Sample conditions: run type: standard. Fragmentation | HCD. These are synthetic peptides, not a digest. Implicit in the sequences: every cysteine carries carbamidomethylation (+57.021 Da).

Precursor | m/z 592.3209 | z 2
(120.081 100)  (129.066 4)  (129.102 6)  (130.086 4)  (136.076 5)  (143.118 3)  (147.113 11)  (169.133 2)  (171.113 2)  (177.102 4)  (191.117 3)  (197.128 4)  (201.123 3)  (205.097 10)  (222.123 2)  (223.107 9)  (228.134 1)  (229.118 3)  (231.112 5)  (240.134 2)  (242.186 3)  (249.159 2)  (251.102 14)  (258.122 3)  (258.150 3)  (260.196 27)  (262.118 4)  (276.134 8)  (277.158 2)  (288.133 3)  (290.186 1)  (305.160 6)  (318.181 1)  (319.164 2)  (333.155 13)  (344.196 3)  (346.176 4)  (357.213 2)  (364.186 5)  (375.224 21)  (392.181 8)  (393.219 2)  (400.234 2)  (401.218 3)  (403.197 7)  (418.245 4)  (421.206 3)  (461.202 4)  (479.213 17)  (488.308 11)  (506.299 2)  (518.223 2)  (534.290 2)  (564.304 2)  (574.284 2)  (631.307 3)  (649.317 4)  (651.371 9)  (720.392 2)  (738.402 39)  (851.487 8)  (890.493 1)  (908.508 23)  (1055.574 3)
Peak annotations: {"Imm-F": 120.081, "b2": 129.066, "y1-H2O": 129.102, "y1-NH3": 130.086, "Imm-Y": 136.076, "int. GI-CO": 143.118, "y1": 147.113, "int. GI": 171.113, "int. FG-CO": 177.102, "int. IS": 201.123, "int. FG": 205.097, "int. SY-CO": 223.107, "int. ID": 229.118, "y2-H2O": 242.186, "int. SY": 251.102, "b3-H2O": 258.122, "y2": 260.196, "b3": 276.134, "a4": 305.160, "int. FGI": 318.181, "b4": 333.155, "int. ISY-H2O": 346.176, "y3-H2O": 357.213, "int. ISY": 364.186, "y3": 375.224, "int. YID": 392.181, "int. GISY": 421.206, "int. SYID": 479.213, "y4": 488.308, "y5": 651.371, "y6-H2O": 720.392, "y6": 738.402, "y7": 851.487, "y8-H2O": 890.493, "y8": 908.508, "y9": 1055.574}
Peptide call: GAFGISYIDLK
Reliability: 99%
Other possibilities: n/a
Calculated mass: 1182.6285 Da; Error: -1.0 ppm; Backbone bonds with an ion: 9 of 10; Order not shown by the fragments: G1-A2